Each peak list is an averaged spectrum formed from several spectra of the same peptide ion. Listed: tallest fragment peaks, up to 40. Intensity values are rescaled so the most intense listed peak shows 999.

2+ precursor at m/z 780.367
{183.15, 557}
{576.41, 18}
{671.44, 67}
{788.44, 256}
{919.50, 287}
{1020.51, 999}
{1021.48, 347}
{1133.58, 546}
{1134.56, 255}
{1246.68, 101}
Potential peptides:
1. SEPLITMDNPEEGK - 0.90
Chemical formula: C65H106N16O26S
Explained intensity: 81%
Bonds covered: 5 of 13
Explained peaks:
y7	788.44
y8	919.50
y9	1020.51
y9 M+1	1021.48
y10	1133.58
y10 M+1	1134.56
y11	1246.68

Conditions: Source species: Zea mays. Frag. method: HCD. Low-resolution MS/MS; allow 0.5 m/z on fragment masses.